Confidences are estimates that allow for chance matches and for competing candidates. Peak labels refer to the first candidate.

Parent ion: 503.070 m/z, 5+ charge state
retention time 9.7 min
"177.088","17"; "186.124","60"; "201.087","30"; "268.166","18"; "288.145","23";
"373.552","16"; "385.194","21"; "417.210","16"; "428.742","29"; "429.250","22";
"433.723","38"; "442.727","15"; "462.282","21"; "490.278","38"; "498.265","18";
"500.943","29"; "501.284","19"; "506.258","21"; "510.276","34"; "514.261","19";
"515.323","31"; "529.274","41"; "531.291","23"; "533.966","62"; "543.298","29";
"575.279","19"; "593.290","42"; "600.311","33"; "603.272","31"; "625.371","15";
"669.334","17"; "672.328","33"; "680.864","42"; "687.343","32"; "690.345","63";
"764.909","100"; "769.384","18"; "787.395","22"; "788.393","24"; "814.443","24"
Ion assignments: y2 at 177.088 | y6 at 506.258 | y7 at 593.290 | y8 at 690.345 | y9 at 787.395 | y10++ at 442.727 | b5 at 529.274 | b6 at 600.311 | b7 at 687.343 | b8 at 788.393 | b14++ at 680.864 | b16++ at 764.909 | b16+++ at 510.276 | b17++ at 814.443 | b17+++ at 543.298 | y7-H2O at 575.279 | y7-H2O++ at 288.145 | y8-H2O at 672.328 | y9-H2O at 769.384 | y9-H2O++ at 385.194 | y10-H2O++ at 433.723 | b7-H2O at 669.334 | GK internal at 186.124 | PAV internal at 268.166 | PSGSGK internal at 514.261
Peptide call: VSRADASTSKKTGAPAVPPPSGSGKSA (0.90)
Modifications: none
Intensity explained: 67%
Cleavages seen: 12 of 26
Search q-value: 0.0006
Protein match: Large ribosomal subunit protein bL17 (rplQ, A0A0K2GAN0)
Residues: 116-142
Neutral mass: 2510.314 Da

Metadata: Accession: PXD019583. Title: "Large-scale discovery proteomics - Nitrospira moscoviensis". Taxon: Nitrospira moscoviensis. The proteins had been digested by chymotrypsin. Source instrument: Q Exactive.